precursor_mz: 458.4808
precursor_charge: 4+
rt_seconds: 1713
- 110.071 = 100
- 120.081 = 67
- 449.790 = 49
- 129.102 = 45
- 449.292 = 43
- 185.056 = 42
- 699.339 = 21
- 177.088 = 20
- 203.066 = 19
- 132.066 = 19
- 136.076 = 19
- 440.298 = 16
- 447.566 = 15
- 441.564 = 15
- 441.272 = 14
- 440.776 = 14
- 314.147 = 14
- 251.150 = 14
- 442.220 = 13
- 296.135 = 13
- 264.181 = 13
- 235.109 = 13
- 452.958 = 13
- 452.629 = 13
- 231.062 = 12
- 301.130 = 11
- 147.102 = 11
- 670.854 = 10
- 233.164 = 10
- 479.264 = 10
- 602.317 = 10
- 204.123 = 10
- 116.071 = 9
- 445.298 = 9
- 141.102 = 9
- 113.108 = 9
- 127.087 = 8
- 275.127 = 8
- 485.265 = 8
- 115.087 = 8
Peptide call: DDFLHYKKGIYHHTG
Certainty: high, 90%
Alternative assignments: -
Mods: none | Chemical formula: C85H119N23O23 | Theoretical neutral mass: 1829.8849 Da | Intensity explained: 40% | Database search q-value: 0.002 | Protein match: Dipeptidyl peptidase 1 (CTSC, P53634) | Taxon: Homo sapiens | Observed mass: 1829.894 Da | Order taken from the database: Y6-H12, T14-G15
Peak assignments: 110.071 (imm. H) | 120.081 (imm. F) | 136.076 (imm. Y) | 177.088 (y2) | 203.066 (a2) | 231.062 (b2) | 296.135 (y3-H2O) | 314.147 (y3) | 447.566 (y11+++) | 485.265 (y12+++) | 602.317 (y10++) | 670.854 (y11++)

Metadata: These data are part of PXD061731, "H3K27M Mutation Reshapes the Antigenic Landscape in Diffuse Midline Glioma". Species: Homo sapiens. The sample: strain: BT245; material: cells; genotype: H3K27M knockout (mutant H3F3A allele disrupted); health: diffuse midline glioma, H3K27-altered; treatment: untreated; medium: tumour stem medium; extract: HLA class I immunoprecipitation (W6/32). Proteolytic digestion was not part of the sample preparation. Instrument: Orbitrap Exploris 480 (fragmentation by HCD).